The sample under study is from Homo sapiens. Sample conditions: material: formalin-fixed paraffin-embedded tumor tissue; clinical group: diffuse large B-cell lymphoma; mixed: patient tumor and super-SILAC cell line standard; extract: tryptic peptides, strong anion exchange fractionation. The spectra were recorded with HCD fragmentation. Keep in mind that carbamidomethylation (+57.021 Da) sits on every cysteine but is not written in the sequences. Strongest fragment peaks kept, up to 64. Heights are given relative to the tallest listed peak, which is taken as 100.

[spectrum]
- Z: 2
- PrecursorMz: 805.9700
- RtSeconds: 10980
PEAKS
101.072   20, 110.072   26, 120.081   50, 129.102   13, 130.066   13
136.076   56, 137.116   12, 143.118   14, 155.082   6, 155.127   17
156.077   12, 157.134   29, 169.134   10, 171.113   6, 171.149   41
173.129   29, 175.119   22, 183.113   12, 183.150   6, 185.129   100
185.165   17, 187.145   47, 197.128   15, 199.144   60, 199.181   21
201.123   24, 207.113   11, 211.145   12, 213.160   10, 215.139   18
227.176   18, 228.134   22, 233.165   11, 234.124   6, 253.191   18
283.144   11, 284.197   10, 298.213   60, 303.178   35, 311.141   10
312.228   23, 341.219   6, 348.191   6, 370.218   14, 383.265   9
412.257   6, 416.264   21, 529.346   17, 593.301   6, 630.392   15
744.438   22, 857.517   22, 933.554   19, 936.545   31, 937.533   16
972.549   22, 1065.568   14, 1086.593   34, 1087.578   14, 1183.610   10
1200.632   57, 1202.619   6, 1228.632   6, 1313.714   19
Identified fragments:
m/z 101.072: imm Q
m/z 157.134: a2
m/z 175.119: y1
m/z 185.129: b2
m/z 298.213: b3
m/z 303.178: y2
m/z 341.219: int. ILN
m/z 412.257: int. AILN
m/z 416.264: y3
m/z 529.346: y4
m/z 630.392: y5
m/z 744.438: y6
m/z 857.517: y7
m/z 972.549: y8
m/z 1065.568: b10-17
m/z 1086.593: y9
m/z 1183.610: y10-17
m/z 1200.632: y10
m/z 1313.714: y11
Proposed sequence: IAILNNN(deam)LNTLIQR, probability 98%
Modifications: deamidation on N7
Molecular formula: C70H123N21O22
Bond coverage: 12 of 13
Source protein: HLA class II histocompatibility antigen, DP alpha 1 chain (HLA-DPA1, P20036)
Position in protein: 94-107
Order not fixed by the main ion series: I1-A2